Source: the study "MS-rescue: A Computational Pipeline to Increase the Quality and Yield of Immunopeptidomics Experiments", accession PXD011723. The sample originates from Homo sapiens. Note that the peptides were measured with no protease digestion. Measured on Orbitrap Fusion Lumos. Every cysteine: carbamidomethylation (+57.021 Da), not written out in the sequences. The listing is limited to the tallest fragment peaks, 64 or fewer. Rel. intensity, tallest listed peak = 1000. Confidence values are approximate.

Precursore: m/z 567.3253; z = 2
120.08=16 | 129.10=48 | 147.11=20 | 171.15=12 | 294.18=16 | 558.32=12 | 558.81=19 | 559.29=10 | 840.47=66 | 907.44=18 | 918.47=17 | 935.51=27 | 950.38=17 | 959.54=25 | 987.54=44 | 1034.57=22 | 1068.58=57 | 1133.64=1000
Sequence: VVNRVTGNFK (0.90)
Modifications: none; Elemental formula: C50H84N16O14; Monoisotopic mass: 1132.6353 Da; Explained intensity: 93%; Bond coverage: 4 of 9; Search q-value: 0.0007; Source protein: Lamina-associated polypeptide 2, isoforms beta/gamma (TMPO, P42167); Position in protein: 294-303; Neutral mass: 1132.636 Da; Order not shown by the fragments: N3-N8
Interpreted peaks: 120.08: immonium F, 129.10: y1-H2O, 147.11: y1, 171.15: a2, 294.18: y2, 558.32: precursor-H2O++, 558.81: precursor-NH3++, 840.47: b8, 918.47: y8-NH3, 935.51: y8, 959.54: a9, 987.54: b9, 1034.57: y9, 1133.64: precursor